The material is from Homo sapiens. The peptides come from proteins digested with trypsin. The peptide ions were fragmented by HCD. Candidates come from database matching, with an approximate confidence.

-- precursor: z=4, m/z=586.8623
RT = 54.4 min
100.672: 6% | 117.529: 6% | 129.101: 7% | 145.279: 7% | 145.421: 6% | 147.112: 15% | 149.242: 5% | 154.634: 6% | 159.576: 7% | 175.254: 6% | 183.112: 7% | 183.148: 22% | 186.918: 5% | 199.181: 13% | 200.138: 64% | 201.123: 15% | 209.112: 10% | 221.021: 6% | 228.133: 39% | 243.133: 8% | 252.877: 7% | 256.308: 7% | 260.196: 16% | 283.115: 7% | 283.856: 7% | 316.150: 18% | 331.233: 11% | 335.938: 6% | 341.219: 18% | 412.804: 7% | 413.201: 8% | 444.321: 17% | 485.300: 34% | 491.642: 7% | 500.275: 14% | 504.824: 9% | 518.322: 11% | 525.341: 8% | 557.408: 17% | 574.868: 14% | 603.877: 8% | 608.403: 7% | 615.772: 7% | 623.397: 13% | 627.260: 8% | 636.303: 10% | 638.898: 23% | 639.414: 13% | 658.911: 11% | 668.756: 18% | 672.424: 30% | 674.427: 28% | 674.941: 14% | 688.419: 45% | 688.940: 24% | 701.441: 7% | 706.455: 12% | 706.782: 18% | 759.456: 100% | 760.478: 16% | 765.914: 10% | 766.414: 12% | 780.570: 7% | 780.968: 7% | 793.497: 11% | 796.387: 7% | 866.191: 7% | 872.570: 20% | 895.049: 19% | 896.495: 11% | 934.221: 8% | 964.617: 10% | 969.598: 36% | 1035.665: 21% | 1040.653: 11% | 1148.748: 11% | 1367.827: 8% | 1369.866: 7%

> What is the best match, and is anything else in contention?
NLLPRVAAKLEVAPISDIIAIK
Confidence: high, 99%

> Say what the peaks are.
mz,ion
147.112,y1
260.196,y2
331.233,y3
444.321,y4
557.408,y5
672.424,y6
759.456,y7
969.598,y9
485.300,y9 2+
1040.653,y10
668.756,y19 3+
228.133,b2
341.219,b3
688.419,b13 2+
491.642,b14 3+
793.497,b15 2+
129.101,y1-H2O
200.138,a2
183.112,int. IS-H2O
201.123,int. IS
243.133,int. LE
316.150,int. ISD
413.201,int. PISD
623.397,int. PRVAAK

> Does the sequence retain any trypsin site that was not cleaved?
Cleavage was missed after R5 and K9, for a total of 2.

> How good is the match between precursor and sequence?
m/z (calc) = 586.8636; error = -2.2 ppm.

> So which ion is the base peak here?
m/z 759.456 = y7; the last 7 residues (SDIIAIK), charge 1+.